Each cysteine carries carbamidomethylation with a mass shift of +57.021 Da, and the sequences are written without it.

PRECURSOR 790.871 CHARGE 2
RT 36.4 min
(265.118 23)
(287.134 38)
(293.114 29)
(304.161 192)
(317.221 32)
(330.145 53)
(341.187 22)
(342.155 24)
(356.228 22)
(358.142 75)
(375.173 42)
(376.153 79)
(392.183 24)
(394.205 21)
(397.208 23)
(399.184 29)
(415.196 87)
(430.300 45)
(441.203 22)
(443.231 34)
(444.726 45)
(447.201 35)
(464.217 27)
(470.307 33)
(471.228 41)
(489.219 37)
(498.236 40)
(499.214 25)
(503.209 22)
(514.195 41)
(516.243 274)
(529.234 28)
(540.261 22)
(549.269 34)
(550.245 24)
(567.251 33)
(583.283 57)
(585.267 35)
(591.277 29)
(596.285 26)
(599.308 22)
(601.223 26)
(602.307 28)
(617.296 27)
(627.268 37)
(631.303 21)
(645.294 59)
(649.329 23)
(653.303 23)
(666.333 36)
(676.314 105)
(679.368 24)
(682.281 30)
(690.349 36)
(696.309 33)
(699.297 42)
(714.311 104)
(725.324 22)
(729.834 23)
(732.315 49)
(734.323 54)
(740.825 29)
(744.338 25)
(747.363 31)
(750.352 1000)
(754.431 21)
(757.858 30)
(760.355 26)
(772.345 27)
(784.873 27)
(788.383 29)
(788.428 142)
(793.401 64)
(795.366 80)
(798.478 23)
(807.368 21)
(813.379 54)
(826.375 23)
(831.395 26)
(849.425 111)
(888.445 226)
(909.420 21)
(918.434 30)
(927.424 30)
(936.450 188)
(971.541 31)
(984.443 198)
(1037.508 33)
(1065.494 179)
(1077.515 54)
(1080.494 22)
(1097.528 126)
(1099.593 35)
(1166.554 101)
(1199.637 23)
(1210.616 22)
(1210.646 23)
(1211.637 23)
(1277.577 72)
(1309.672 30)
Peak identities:
750.352 → y6
516.243 → b4
304.161 → y2
936.450 → y8
1065.494 → b9
849.425 → y7
714.311 → b6-H2O
1166.554 → y10
415.196 → b3
1277.577 → b11
645.294 → b5
813.379 → b7-H2O
734.323 → y12++
732.315 → b6
498.236 → b4-H2O
287.134 → y2-NH3
627.268 → b5-H2O
447.201 → internal-PHPD
1037.508 → a9
918.434 → y8-H2O
617.296 → a5
831.395 → b7
499.214 → y4-NH3
653.303 → y5
725.324 → y12-H2O++
Likeliest peptide: LDWTESVPHPDER (99%)
Mods: none; Calculated mass: 1579.7267 Da; Bond coverage: 9 of 12; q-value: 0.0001

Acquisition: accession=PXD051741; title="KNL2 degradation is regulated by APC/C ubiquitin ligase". Biological source: Arabidopsis thaliana. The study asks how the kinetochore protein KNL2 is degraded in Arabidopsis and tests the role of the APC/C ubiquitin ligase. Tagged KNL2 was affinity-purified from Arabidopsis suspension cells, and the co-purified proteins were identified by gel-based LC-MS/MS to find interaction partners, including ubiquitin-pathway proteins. Experimental condition: extract: IgG bead affinity purification, in-gel tryptic digest. Proteins were subjected to digestion with trypsin. What were the spectra measured on? maXis.